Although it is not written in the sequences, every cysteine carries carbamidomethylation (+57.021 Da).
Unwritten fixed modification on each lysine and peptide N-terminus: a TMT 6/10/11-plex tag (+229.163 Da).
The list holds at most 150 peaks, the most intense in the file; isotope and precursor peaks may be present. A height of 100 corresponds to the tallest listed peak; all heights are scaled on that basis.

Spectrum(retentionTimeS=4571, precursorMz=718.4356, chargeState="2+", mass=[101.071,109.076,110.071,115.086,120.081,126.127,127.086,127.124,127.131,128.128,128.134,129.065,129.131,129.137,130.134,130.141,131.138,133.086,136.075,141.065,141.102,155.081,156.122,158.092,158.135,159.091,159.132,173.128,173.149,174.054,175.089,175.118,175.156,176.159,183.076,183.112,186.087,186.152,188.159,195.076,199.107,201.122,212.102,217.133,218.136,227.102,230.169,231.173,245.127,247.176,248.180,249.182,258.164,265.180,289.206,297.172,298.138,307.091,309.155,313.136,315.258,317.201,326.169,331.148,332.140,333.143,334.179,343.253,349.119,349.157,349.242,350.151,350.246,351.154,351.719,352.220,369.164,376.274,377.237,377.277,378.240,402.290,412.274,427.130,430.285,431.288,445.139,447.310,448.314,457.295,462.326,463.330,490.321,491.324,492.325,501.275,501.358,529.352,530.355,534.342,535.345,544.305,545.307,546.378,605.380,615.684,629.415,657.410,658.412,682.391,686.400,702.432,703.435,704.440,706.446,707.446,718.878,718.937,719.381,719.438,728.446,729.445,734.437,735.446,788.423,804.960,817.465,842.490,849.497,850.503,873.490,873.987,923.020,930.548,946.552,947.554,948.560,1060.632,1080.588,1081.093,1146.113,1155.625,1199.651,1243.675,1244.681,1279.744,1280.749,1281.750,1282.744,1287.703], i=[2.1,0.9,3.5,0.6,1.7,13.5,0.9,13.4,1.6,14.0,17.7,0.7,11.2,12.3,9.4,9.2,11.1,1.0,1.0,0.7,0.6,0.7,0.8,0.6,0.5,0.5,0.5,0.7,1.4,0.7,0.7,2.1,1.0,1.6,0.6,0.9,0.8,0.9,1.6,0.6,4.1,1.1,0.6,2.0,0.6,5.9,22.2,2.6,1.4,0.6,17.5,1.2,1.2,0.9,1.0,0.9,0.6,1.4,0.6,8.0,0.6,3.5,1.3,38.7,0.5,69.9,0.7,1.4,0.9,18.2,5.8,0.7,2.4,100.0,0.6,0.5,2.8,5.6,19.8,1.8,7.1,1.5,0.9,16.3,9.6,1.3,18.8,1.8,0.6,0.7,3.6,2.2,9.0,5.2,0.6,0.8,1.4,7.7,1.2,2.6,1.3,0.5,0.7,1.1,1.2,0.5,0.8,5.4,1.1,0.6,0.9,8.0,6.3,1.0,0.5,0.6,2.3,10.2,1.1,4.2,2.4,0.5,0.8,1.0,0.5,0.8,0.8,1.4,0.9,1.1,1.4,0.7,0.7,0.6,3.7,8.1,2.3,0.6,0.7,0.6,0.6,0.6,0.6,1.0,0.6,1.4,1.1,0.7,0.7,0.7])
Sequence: FIPFPASAK
Match confidence: 99%
Formula: C65[13C]8H112N12[15N]2O15
Calculated monoisotopic mass: 1434.8641 Da
Precursor error: -5.2 ppm
From protein: Tapasin (Tapbp, Q9R233)
Protein positions: 99-107
Precursor neutral mass: 1434.857 Da
Residues the ladder does not order: none
Assigned peaks: 120.081 is F immonium | 126.127 is reporter ion | 127.124 is reporter ion | 127.131 is reporter ion | 128.128 is reporter ion | 128.134 is reporter ion | 129.131 is reporter ion | 129.137 is reporter ion | 130.134 is reporter ion | 130.141 is reporter ion | 131.138 is reporter ion | 230.169 is tag ion | 231.173 is tag ion M+1 | 349.242 is a1 | 350.246 is a1 M+1 | 351.719 is y5++ | 352.220 is y5++ M+1 | 376.274 is y1 | 377.237 is b1 | 377.277 is y1 M+1 | 378.240 is b1 M+1 | 430.285 is y2-NH3 | 431.288 is y2-NH3 M+1 | 447.310 is y2 | 448.314 is y2 M+1 | 462.326 is a2 | 463.330 is a2 M+1 | 490.321 is b2 | 491.324 is b2 M+1 | 492.325 is b2 M+2 | 534.342 is y3 | 535.345 is y3 M+1 | 605.380 is y4 | 702.432 is y5 | 703.435 is y5 M+1 | 704.440 is y5 M+2 | 706.446 is a4 | 734.437 is b4 | 849.497 is y6 | 946.552 is y7

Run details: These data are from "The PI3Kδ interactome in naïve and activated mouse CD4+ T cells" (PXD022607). Source species: Mus musculus. Experimental condition: material: CD4+ T cell blasts; extract: streptavidin affinity purification; mixed: p110δ-AviTag vs control pull-down, unstimulated vs TCR-stimulated. Protease for the digest: trypsin. Fragmentation by HCD; spectra measured on Q Exactive Plus.